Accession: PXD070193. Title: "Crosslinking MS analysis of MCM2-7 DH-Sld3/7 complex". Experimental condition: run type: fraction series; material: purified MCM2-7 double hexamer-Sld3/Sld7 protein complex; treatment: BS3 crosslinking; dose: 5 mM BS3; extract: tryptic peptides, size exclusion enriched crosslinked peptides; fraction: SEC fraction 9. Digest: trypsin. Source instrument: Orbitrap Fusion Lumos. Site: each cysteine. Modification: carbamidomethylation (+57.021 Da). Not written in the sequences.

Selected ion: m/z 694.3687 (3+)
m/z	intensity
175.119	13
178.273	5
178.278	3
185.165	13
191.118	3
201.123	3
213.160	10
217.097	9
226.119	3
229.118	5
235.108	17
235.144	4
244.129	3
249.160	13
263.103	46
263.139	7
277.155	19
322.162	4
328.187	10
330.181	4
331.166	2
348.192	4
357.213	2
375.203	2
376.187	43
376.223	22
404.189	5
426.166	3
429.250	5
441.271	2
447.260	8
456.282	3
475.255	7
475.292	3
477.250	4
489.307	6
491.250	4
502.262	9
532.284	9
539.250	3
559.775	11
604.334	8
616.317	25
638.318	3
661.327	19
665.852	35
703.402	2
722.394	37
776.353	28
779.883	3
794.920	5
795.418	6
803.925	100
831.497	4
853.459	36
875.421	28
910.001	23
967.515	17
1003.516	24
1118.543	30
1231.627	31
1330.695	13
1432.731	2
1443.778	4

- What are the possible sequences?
  1. FDLVYLVLDKVDEKNDR [near certain]

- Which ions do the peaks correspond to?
  y13^2+ (803.925), b2 (263.103), b3 (376.187), y12^2+ (722.394), y14^2+ (853.459), y11^2+ (665.852), y10 (1231.627), y9 (1118.543), y6 (776.353), y7 (875.421), y10^2+ (616.317), y8 (1003.516), y15^2+ (910.001), int. LVY (376.223), y5 (661.327), int. YL (277.155), a2 (235.108), y16^2+ (967.515), y11 (1330.695), y1 (175.119), int. YL-CO (249.160), int. LV-CO (185.165), y9^2+ (559.775), int. LV (213.160), int. DLV (328.187), y8^2+ (502.262), y4 (532.284), a4 (447.260), int. VY (263.139), b4 (475.255), int. LVYL (489.307), y13-NH3^2+ (795.418), y3 (404.189), int. DL (229.118), y13-H2O^2+ (794.920), y12 (1443.778), a3 (348.192), int. DLVY (491.250), y5-H2O^2+ (322.162), int. VY-CO (235.144), int. VYLV (475.292), int. DK (244.129), int. DL-CO (201.123), int. VLDK (456.282), b5 (638.318), y5^2+ (331.166), int. LVLD (441.271), int. LDK (357.213)

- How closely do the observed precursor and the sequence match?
  Taking 694.3686 as the calculated m/z, the error equals +0.1 ppm.

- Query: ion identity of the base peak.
  m/z 803.925 is assigned as y13^2+, that is, the last 13 residues (YLVLDKVDEKNDR), charge 2+.

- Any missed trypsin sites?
  2, C-terminal to K10 and K14.

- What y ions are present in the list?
  y1, y3, y4, y5, y6, y7, y8, y9, y10, y11, y12, y13, y14, y15 and y16.